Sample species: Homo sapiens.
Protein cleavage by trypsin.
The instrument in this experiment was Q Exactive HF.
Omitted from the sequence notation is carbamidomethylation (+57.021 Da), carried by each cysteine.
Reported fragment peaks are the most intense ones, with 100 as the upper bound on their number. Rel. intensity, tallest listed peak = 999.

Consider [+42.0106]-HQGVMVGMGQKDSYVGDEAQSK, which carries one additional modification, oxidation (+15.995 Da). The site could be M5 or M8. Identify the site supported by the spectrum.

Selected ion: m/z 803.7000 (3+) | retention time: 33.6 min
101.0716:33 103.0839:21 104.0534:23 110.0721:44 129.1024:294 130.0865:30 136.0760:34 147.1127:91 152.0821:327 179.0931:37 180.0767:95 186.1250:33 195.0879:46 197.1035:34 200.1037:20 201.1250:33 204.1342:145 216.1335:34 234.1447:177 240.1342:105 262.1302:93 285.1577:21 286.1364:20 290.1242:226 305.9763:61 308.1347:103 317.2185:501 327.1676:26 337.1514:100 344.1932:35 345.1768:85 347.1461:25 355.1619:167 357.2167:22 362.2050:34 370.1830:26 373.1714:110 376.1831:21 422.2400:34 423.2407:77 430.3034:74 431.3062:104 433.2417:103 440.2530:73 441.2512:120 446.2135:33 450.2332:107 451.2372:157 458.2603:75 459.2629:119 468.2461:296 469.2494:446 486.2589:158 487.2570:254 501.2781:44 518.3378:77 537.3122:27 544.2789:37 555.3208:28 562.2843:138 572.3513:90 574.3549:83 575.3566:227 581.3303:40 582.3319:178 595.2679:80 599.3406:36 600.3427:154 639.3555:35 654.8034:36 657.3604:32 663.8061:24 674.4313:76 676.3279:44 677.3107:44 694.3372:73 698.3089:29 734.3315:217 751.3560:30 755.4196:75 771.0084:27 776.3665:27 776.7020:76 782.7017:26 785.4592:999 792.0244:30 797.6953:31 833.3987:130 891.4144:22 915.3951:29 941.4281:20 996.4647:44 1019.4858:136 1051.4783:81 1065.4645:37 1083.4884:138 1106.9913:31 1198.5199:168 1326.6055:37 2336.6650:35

The site is M8, and the peptide is written [+42.0106]-HQGVMVGM[+15.9949]GQKDSYVGDEAQSK. M8, not M5, is consistent with b5 at 595.2679, b6 at 694.3372 and b7 at 751.3560.

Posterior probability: 0.90
Annotation: 101.0716 (Imm-Q), 104.0534 (Imm-M), 110.0721 (Imm-H), 129.1024 (y1-H2O), 130.0865 (y1-NH3), 136.0760 (Imm-Y), 147.1127 (y1), 152.0821 (a1), 180.0767 (b1), 216.1335 (y2-H2O), 234.1447 (y2), 285.1577 (int. QGV), 290.1242 (b2-H2O), 308.1347 (b2), 344.1932 (y3-H2O), 345.1768 (y3-NH3), 347.1461 (b3-H2O), 362.2050 (y3), 376.1831 (b7 2+), 433.2417 (y4), 446.2135 (b4-H2O), 544.2789 (y5-H2O), 562.2843 (y5), 595.2679 (b5), 654.8034 (b12-H2O 2+), 663.8061 (b12 2+), 676.3279 (b6-H2O), 677.3107 (y6), 694.3372 (b6), 698.3089 (b13-H2O 2+), 734.3315 (y7), 751.3560 (b7), 797.6953 (precursor-H2O 3+), 833.3987 (y8), 891.4144 (b9-CH4SO), 915.3951 (b17-H2O 2+), 996.4647 (y9), 1019.4858 (y20-CH4SO 2+), 1051.4783 (y20 2+), 1065.4645 (b10-H2O), 1083.4884 (b10), 1106.9913 (y21-NH3 2+), 1198.5199 (y11), 1326.6055 (b12)